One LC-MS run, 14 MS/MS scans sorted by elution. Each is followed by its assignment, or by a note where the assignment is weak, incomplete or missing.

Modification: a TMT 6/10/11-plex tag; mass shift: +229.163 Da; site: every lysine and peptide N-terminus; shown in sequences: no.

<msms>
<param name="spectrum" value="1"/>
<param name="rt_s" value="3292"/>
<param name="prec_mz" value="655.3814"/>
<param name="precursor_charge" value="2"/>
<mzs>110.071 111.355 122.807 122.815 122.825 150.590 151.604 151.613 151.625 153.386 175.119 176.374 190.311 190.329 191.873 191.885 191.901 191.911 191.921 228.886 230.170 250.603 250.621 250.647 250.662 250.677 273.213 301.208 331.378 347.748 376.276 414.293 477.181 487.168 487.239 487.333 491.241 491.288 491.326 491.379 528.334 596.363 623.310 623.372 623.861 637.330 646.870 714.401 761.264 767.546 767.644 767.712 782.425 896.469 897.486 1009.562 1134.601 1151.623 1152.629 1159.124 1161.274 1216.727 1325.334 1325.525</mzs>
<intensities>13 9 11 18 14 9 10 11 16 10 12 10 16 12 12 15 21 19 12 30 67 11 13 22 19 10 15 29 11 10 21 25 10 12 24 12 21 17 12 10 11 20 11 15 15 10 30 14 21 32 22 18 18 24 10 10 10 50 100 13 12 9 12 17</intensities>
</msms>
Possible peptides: {"ALNPYYALR": "good"}
Matched intensity: 21%; From protein: Probable potassium transport system protein Kup (kup, A0A0M2FYX8); Protein positions: 206-214; Protein's organism: Lacticaseibacillus rhamnosus
Peak identities:
- cleaved tag, 230.17
- precursor-NH3++, 646.87
- b1, 301.21
- b2, 414.29
- y7, 896.47
- y6, 782.43
- a1, 273.21
- y1, 175.12
- b3, 528.33
- y8, 1009.56

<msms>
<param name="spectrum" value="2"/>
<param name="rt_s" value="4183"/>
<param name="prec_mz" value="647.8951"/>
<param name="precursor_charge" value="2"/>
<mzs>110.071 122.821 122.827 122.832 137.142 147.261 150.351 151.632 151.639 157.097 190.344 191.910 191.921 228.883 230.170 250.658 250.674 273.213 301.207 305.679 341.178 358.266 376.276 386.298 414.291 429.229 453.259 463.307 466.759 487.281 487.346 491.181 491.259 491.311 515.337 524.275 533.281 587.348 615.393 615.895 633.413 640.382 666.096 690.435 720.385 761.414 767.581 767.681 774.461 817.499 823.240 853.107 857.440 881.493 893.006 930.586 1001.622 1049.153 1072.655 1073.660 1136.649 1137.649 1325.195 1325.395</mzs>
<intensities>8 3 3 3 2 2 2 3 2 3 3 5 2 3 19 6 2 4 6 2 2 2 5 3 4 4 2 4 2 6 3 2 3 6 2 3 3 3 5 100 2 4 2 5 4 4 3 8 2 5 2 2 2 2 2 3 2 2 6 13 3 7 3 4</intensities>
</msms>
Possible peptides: {"AITM[Oxidation]GISK": "good"}
Matched intensity: 48%; From protein: Class II fructose-1,6-bisphosphate aldolase (fba, A0A0D6UFA6); Protein positions: 220-227; Protein's organism: Lacticaseibacillus rhamnosus
Peak identities:
- precursor-CH4SO++, 615.90
- cleaved tag, 230.17
- b1, 301.21
- y1, 376.28
- y6-CH4SO, 817.50
- b2, 414.29
- a1, 273.21
- y2, 463.31
- a3, 487.35
- y7-CH4SO, 930.59
- a2, 386.30
- y1-H2O, 358.27
- b3, 515.34
- y4, 633.41
- y6, 881.49

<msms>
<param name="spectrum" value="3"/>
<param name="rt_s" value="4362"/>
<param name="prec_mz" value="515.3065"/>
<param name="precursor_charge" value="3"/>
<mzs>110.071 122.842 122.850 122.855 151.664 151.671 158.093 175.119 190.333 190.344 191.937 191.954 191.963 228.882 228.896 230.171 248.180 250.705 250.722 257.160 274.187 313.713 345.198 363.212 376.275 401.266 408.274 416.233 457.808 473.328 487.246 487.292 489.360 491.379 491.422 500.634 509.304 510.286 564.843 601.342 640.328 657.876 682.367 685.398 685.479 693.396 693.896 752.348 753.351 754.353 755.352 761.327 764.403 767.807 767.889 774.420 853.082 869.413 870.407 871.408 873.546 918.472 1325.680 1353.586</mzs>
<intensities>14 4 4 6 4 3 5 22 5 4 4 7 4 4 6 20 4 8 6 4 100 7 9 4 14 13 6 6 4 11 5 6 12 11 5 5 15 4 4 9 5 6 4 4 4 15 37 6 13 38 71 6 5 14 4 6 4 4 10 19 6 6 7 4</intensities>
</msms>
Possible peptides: {"ELEYPGHIK": "good"}
Matched intensity: 13%; From protein: Ribonuclease Y (rny, A0A2A5L6W0); Protein positions: 501-509; Protein's organism: Lacticaseibacillus rhamnosus
Peak identities:
- cleaved tag, 230.17
- imm. H, 110.07
- y1, 376.28
- y2, 489.36
- b3, 601.34
- y3++, 313.71
- b6, 918.47
- b4, 764.40

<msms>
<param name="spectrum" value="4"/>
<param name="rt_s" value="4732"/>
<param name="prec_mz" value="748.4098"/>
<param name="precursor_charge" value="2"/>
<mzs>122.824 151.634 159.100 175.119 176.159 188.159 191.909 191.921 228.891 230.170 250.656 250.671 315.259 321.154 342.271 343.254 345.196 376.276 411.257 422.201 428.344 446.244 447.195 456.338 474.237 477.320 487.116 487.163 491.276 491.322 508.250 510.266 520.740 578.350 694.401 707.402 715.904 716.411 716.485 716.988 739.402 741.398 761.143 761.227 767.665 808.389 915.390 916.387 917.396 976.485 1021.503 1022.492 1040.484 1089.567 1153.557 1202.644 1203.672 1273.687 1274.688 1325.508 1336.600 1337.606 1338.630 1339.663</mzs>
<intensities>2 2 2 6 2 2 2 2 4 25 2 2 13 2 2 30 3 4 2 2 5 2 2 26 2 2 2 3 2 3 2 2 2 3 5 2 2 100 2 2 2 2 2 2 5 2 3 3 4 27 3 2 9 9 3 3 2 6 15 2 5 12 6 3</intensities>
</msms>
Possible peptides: {"IIPAGTGM[Oxidation]ATYR": "good"}
Matched intensity: 65%; From protein: DNA-directed RNA polymerase subunit beta' (rpoC, A0A508ZAW6); Protein positions: 1172-1183; Protein's organism: Lacticaseibacillus rhamnosus
Peak identities:
- precursor-CH4SO++, 716.41
- b1, 343.25
- y10-CH4SO, 976.49
- b2, 456.34
- cleaved tag, 230.17
- a1, 315.26
- y11-CH4SO, 1089.57
- y10, 1040.48
- y1, 175.12
- a2, 428.34
- y11, 1153.56
- y8-CH4SO, 808.39
- y3-NH3, 422.20
- precursor-H2O++, 739.40
- y4, 510.27
- y2-NH3, 321.15
- y10++, 520.74

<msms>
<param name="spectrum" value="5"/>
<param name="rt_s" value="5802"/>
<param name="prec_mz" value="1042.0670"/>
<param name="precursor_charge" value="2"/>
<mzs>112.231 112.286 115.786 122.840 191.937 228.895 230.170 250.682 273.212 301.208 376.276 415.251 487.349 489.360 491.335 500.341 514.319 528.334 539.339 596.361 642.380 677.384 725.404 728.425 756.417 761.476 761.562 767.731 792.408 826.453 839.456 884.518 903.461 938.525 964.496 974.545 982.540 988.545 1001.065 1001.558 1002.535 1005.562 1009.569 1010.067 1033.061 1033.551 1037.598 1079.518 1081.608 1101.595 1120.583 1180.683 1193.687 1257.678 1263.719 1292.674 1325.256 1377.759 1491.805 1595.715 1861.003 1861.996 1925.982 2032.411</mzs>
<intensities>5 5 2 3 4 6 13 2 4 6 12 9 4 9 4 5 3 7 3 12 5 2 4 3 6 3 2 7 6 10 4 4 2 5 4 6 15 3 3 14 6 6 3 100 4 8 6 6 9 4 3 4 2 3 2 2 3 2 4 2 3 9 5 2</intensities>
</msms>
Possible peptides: {"ANLNNM[Oxidation]VVGVTEGYK": "firm"}
Matched intensity: 65%; From protein: Large ribosomal subunit protein uL6 (rplF, A0A2A5L393); Protein positions: 68-82; Protein's organism: Lacticaseibacillus rhamnosus
Peak identities:
- precursor-CH4SO++, 1010.07
- y7, 982.54
- cleaved tag, 230.17
- y1, 376.28
- y3, 596.36
- y5, 826.45
- y8, 1081.61
- b2, 415.25
- precursor-NH3++, 1033.55
- b3, 528.33
- b7, 1002.54
- b1, 301.21
- b8-CH4SO, 1037.60
- b5, 756.42
- b7-CH4SO, 938.53
- b4, 642.38
- a3, 500.34
- y9, 1180.68
- precursor-H2O++, 1033.06
- b6-CH4SO, 839.46
- a1, 273.21
- y4, 725.40
- y12-CH4SO, 1491.81
- b8, 1101.60
- a5, 728.43
- y2, 539.34
- b10, 1257.68
- b10-CH4SO, 1193.69
- b6, 903.46
- y11-CH4SO, 1377.76
- y10-CH4SO, 1263.72

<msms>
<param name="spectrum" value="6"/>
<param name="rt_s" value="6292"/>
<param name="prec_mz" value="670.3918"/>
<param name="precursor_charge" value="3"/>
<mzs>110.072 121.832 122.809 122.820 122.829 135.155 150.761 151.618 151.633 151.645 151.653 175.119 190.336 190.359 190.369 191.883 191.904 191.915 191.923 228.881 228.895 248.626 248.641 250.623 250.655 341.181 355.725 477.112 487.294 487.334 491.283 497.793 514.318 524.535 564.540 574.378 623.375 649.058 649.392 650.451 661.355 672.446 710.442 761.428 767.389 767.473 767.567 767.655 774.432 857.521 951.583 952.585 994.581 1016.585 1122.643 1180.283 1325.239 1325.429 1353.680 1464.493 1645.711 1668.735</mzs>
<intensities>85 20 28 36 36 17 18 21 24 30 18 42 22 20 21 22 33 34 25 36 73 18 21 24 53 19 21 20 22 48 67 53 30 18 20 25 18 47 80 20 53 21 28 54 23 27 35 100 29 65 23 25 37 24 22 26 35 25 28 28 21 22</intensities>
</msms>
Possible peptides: {"ANVM[Oxidation]ILGAHGQIATLVR": "firm"}
Matched intensity: 34%
Peak identities:
- imm. H, 110.07
- precursor-CH4SO+++ iso1, 649.39
- y8, 857.52
- b13++, 761.43
- y9++, 497.79
- b4, 661.36
- precursor-CH4SO+++, 649.06
- y1, 175.12
- y9, 994.58
- b3, 514.32
- b5, 774.43
- b5-CH4SO, 710.44
- b8-CH4SO iso1, 952.59
- b8-CH4SO, 951.58
- y11, 1122.64
- y6, 672.45

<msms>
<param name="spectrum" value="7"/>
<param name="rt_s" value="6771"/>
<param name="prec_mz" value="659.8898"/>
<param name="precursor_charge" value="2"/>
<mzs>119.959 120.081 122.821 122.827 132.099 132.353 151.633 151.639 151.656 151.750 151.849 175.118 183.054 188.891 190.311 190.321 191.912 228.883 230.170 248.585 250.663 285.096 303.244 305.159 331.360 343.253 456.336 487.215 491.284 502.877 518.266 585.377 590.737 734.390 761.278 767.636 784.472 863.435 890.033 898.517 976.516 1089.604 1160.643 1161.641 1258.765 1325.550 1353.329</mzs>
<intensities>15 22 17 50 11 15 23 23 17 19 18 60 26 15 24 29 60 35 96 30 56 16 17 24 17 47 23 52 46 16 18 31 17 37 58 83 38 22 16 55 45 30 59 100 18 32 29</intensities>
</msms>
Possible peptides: {"LIEAGANVFR": "firm"}
Matched intensity: 32%; From protein: Pyruvate kinase (pyk, A0A7Y7UHL5); Protein positions: 23-32; Protein's organism: Lacticaseibacillus rhamnosus
Peak identities:
- cleaved tag, 230.17
- y1, 175.12
- b7, 898.52
- b1, 343.25
- y9, 976.52
- b6, 784.47
- y7, 734.39
- b3, 585.38
- y2-NH3, 305.16
- b2, 456.34
- y8, 863.44
- imm. F, 120.08
- y4-NH3, 518.27

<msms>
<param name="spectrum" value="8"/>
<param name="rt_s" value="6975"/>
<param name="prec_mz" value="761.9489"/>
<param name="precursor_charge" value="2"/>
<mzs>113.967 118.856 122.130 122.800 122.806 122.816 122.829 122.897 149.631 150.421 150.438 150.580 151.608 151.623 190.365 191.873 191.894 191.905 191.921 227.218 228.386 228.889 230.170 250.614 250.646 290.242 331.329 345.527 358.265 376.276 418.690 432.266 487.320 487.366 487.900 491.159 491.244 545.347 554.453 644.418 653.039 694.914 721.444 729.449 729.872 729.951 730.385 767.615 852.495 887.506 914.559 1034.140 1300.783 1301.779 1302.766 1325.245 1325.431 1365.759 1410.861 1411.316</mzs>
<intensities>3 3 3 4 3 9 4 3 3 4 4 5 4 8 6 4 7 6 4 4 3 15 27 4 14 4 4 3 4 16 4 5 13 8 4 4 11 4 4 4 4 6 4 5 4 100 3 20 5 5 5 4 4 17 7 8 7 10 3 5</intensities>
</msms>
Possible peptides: {"TTLVNEM[Oxidation]LK": "good"}
Matched intensity: 35%
Peak identities:
- precursor-CH4SO++, 729.95
- cleaved tag, 230.17
- y1, 376.28
- b6, 887.51
- b2, 432.27
- b4, 644.42
- b3, 545.35
- y1-H2O, 358.27

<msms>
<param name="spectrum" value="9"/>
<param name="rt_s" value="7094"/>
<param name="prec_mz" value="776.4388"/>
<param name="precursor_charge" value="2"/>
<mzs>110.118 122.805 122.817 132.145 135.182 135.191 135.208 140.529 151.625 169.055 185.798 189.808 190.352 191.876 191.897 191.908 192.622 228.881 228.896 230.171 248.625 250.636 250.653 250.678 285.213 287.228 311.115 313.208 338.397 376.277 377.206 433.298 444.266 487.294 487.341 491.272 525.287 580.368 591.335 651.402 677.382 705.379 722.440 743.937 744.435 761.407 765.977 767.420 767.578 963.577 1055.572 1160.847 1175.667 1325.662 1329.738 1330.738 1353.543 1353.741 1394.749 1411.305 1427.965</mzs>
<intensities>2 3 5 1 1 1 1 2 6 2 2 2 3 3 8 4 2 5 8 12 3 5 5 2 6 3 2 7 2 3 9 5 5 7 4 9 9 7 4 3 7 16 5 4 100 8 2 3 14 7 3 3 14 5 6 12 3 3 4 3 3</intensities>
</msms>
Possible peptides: {"M[Oxidation]PDQLAAFGK": "good"}
Matched intensity: 45%; From protein: N5-carboxyaminoimidazole ribonucleotide mutase (purE, A0A7Y7QFD8); Protein positions: 41-50; Protein's organism: Lacticaseibacillus rhamnosus
Peak identities:
- precursor-CH4SO++, 744.44
- y9, 1175.67
- cleaved tag, 230.17
- b3-CH4SO, 525.29
- b1, 377.21
- y7, 963.58
- y3, 580.37
- y2, 433.30
- y5, 722.44
- y1, 376.28
- y4, 651.40
- b8-CH4SO, 1055.57
- precursor-H2O++, 767.42

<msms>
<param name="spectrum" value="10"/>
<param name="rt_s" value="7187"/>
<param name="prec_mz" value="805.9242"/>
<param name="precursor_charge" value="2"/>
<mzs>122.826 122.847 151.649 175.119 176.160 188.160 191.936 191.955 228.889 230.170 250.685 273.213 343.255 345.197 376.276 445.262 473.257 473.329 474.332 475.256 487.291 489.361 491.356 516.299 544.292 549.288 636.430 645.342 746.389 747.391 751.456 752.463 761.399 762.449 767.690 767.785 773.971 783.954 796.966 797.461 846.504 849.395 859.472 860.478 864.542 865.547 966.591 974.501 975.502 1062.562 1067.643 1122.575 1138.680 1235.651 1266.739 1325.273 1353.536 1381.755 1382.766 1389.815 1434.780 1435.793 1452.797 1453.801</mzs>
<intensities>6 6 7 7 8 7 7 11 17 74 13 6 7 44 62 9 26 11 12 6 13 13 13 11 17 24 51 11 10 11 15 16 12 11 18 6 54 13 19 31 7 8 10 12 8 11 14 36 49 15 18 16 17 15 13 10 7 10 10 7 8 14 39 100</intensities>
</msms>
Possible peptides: {"FGDGGADLTPLYR": "good"}
Matched intensity: 13%; From protein: NH(3)-dependent NAD(+) synthetase (nadE, A0AB74IB39); Protein positions: 175-187; Protein's organism: Lacticaseibacillus rhamnosus
Peak identities:
- cleaved tag, 230.17
- b3, 549.29
- y10, 1062.56
- y6, 762.45
- y7-H2O, 859.47
- b7, 849.40
- y1, 175.12

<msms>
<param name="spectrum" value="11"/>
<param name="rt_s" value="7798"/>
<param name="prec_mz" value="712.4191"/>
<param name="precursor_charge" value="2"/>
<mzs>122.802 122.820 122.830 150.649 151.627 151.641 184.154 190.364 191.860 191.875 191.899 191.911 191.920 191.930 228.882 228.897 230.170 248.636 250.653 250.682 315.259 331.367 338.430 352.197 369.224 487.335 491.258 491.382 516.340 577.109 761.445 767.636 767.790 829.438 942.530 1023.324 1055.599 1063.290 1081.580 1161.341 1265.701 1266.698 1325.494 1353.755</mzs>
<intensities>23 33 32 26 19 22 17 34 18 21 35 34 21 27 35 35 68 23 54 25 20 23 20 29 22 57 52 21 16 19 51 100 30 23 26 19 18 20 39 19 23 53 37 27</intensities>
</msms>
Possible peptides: {"LGWENILPPR": "good"}
Matched intensity: 18%
Peak identities:
- cleaved tag, 230.17
- y9, 1081.58
- y3-NH3, 352.20
- b6, 942.53
- b5, 829.44
- y3, 369.22
- a1, 315.26
- b7, 1055.60

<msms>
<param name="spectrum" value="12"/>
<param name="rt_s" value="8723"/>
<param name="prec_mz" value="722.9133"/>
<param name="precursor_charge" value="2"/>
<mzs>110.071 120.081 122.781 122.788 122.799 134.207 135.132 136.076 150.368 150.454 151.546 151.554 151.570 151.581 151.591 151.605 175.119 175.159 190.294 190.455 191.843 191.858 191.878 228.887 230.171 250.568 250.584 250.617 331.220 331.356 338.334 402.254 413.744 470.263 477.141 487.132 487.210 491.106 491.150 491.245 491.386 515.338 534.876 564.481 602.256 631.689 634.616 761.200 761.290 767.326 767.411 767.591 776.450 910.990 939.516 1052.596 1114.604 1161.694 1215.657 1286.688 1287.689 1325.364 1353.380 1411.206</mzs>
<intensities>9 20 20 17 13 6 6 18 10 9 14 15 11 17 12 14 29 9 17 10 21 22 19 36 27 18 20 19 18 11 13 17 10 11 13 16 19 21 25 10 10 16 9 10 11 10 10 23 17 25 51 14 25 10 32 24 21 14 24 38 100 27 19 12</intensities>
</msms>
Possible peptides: {"TALFNYLFAR": "firm"}
Matched intensity: 21%; From protein: Glutamate--tRNA ligase (gltX, A0AAP8IY40); Protein positions: 25-34; Protein's organism: Lacticaseibacillus rhamnosus
Peak identities:
- b6, 939.52
- y1, 175.12
- cleaved tag, 230.17
- b5, 776.45
- b7, 1052.60
- y9, 1114.60
- imm. F, 120.08
- b1, 331.22
- imm. Y, 136.08
- b2, 402.25
- b3, 515.34

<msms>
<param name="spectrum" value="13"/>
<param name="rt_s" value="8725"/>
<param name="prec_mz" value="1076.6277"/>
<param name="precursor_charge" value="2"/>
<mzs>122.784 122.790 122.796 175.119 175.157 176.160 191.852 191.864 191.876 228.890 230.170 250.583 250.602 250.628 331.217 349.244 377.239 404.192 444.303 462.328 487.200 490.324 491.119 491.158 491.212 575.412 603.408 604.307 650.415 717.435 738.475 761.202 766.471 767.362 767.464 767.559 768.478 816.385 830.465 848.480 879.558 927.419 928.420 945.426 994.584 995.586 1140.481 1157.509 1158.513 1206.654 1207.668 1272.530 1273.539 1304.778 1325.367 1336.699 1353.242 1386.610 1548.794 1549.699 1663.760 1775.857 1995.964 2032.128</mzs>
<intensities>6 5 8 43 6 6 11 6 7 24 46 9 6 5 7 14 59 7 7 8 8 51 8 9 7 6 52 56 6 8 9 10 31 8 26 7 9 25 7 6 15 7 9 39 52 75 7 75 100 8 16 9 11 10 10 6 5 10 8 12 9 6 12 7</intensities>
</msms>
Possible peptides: {"TLTATMPVYLNALTGK": "good"}
Matched intensity: 9%; From protein: Protein translocase subunit SecA (secA, A0AAP8J252); Protein positions: 107-122; Protein's organism: Lacticaseibacillus rhamnosus
Peak identities:
- cleaved tag, 230.17
- b9, 1207.67
- y10, 1304.78
- b5, 717.44
- b2, 444.30
- b1, 331.22
- b6-H2O, 830.47
- b6, 848.48

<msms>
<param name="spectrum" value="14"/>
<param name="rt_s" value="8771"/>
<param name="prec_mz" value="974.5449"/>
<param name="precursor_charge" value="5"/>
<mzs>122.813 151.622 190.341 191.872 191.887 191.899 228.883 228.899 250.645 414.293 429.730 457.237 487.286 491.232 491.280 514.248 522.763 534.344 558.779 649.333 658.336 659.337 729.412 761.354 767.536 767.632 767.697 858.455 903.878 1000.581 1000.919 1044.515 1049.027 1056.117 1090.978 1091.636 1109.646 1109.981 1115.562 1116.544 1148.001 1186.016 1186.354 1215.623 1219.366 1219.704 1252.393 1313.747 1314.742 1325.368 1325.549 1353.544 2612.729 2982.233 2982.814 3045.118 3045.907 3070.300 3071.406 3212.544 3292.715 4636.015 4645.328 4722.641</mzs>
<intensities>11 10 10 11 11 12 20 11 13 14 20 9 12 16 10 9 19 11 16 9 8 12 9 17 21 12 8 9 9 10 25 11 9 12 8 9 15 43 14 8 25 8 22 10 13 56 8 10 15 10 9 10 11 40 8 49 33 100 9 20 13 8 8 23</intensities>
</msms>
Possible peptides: {"AISNNEADAVTLDGGLVYEAGLKPNNLKPVVAEFHGTK": "tentative"}
Peak identities:
- y21+++ iso1, 1000.92
- y10 iso1, 1314.74
- b9, 1115.56
- b2, 414.29
- b8, 1044.52
- y3, 534.34
- y10, 1313.75
- y21+++, 1000.58
- b5, 729.41
- b6, 858.46

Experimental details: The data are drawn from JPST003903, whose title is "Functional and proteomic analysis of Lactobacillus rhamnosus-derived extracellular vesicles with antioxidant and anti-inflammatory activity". Organism: Lacticaseibacillus rhamnosus. Conditions of this sample: strain: BS-Pro-8 (KCTC 15876BP); material: bacterial vesicles (extracellular vesicles and cell-derived vesicles, pooled); method: TMT 6-plex, nano-LC C18, Orbitrap Exploris 480; tmt channels: extracellular vesicles and cell-derived vesicles. Proteins were cut into peptides with trypsin. Ion dissociation was performed by HCD.